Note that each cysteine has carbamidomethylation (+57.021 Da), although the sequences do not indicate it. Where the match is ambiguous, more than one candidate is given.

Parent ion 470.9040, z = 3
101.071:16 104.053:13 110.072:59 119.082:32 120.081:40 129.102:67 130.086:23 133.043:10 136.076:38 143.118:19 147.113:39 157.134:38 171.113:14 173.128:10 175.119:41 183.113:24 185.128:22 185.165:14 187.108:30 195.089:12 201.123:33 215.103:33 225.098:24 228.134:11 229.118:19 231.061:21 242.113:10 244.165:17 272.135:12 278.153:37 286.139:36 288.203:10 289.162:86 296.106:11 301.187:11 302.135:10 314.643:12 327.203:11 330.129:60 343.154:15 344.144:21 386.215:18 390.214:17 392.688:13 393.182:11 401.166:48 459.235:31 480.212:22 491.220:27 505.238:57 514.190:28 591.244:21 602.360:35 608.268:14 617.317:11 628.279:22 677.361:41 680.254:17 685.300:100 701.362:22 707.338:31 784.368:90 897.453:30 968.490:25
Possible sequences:
1) IDDVAIVGHSDNR: confident, 99%
Error: +0.2 ppm
Share of listed intensity explained: 42%
Backbone bonds with an ion: 10 of 12
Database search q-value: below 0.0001
From protein: Profilin 3 (PFN3, A0AC11EHA2)
Position in protein: 17-29
Labelled peaks: 175.119 (y1), 289.162 (y2), 491.220 (y4), 628.279 (y5), 314.643 (y5++), 685.300 (y6), 343.154 (y6++), 784.368 (y7), 392.688 (y7++), 897.453 (y8), 968.490 (y9), 229.118 (b2), 344.144 (b3), 272.135 (y2-NH3), 201.123 (a2), 286.139 (internal DVA), 330.129 (internal DDV), 401.166 (internal DDVA), 110.072 (imm H)

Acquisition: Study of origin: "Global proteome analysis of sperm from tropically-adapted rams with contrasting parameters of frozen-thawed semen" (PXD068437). The sample comes from Ovis aries. The sample: strain: hair sheep. Proteolysis: trypsin. Instrument used: Q Exactive Plus.